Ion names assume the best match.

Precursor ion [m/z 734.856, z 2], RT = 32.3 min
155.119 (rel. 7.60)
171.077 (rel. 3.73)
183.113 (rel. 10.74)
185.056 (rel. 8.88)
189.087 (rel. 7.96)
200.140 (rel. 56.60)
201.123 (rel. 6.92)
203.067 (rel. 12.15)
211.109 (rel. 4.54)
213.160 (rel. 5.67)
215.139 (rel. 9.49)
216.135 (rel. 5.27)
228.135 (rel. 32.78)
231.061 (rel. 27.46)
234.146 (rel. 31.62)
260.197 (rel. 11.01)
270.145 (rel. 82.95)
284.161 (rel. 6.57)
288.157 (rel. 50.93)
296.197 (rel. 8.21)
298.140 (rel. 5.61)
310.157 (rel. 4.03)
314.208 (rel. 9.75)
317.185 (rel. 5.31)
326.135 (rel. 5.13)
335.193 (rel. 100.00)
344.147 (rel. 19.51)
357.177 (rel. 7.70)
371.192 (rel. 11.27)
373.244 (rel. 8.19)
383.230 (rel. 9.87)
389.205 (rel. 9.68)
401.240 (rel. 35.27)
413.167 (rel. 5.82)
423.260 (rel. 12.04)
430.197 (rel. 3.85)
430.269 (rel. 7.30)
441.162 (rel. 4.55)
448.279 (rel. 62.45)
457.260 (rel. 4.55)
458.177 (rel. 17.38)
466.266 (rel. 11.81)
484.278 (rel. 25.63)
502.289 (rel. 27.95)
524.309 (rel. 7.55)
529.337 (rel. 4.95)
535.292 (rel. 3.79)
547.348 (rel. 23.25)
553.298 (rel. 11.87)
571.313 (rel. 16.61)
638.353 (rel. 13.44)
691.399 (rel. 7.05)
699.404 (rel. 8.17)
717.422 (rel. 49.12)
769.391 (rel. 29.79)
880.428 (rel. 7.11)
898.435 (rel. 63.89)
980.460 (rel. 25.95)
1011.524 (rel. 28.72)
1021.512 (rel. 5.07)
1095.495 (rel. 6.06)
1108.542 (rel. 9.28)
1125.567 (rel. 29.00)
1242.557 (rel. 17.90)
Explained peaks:
- 260.197: y2
- 423.260: y3
- 524.309: y4
- 638.353: y5
- 769.391: y6
- 898.435: y7
- 1011.524: y8
- 1125.567: y9
- 231.061: b2
- 344.147: b3
- 880.428: y7-H2O
- 1108.542: y9-NH3
- 326.135: b3-H2O
- 441.162: b4-NH3
- 203.067: a2
- 357.177: NIE internal
What it could be:
1. DDLNIEMNTYLK (prob. 99%)
Mods: none; Chemical formula: C63H101N15O23S; Calculated mass: 1467.6915 Da; Share of listed intensity explained: 25%; Bonds covered: 9 of 11; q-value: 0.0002; Order not shown by the fragments: L11-K12

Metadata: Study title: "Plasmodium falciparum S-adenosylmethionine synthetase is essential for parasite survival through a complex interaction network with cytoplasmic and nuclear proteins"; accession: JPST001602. Experimental condition: organism: Plasmodium falciparum; strain: NF54; extract: streptavidin pull-down of biotinylated proteins; method: nanoLC-MS/MS Orbitrap Exploris 480 DDA positive mode. The enzyme used for digestion was trypsin. Precursors were fragmented using HCD.